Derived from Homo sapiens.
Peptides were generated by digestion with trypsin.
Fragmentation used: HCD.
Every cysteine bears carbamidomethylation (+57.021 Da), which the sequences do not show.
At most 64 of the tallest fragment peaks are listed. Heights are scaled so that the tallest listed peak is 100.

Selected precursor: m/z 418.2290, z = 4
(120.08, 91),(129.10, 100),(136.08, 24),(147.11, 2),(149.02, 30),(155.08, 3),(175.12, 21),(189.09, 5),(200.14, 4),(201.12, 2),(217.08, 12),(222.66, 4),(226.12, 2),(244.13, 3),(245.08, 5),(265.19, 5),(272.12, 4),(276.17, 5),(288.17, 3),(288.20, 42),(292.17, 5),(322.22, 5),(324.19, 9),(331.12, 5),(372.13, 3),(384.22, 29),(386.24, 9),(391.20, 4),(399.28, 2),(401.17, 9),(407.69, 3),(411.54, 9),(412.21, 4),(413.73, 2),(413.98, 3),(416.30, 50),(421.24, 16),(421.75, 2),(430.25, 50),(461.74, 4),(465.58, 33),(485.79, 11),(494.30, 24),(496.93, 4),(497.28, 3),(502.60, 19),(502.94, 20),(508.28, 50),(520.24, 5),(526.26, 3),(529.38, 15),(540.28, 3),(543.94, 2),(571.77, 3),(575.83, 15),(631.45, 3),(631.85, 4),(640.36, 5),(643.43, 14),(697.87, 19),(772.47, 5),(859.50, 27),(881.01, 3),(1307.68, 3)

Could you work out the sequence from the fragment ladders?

A neutral mass of 1668.887 Da follows from the precursor at m/z 418.2290 with charge 4+.

Series: y; read from: C-terminus; start: water plus a proton (19.018):
y1 175.12: +156.10 = R
y2 288.20: +113.08 = L/I
y3 416.30: +128.10 = K
y4 529.38: +113.08 = L/I
y5 643.43: +114.05 = N
y6 772.47: +129.04 = E
y7 859.50: +87.03 = S
Subtracting the last y ion from MH+: 810.39 = a gap of unknown composition

b series, N-terminal residue first, counted from a proton (1.007):
b2 276.17: +275.16 = a gap that could be F + K
b3 391.20: +115.03 = D
b4 520.24: +129.04 = E

b 520.24 plus y 859.50 differs from the neutral mass plus two protons by 291.16 = a gap that could be K + Y

These singly charged ions give only part of the sequence: [gap 275.16]DE[gap 291.16]SENLKLR. I and L are not distinguished.

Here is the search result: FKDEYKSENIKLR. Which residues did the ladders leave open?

- FK: calculated 275.163, observed 275.16
- YK: calculated 291.158, observed 291.16
Its calculated mass is 1668.884 Da, and the precursor gives 1668.887.

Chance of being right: 99%
Labelled peaks:
* 120.08 = immonium F
* 136.08 = immonium Y
* 175.12 = y1
* 189.09 = internal SE-CO
* 200.14 = y3-NH3++
* 217.08 = internal SE
* 244.13 = internal KD
* 245.08 = internal DE
* 265.19 = y4++
* 276.17 = b2
* 288.20 = y2
* 292.17 = internal YK
* 322.22 = y5++
* 331.12 = internal SEN
* 384.22 = y9+++
* 391.20 = b3
* 413.73 = parent-H2O++++
* 413.98 = parent-NH3++++
* 416.30 = y3
* 421.75 = y7-NH3++
* 430.25 = y7++
* 465.58 = y11+++
* 485.79 = y8-NH3++
* 494.30 = y8++
* 508.28 = y12+++
* 520.24 = b4
* 529.38 = y4
* 575.83 = y9++
* 631.85 = y10-NH3++
* 640.36 = y10++
* 643.43 = y5
* 697.87 = y11++
* 772.47 = y6
* 859.50 = y7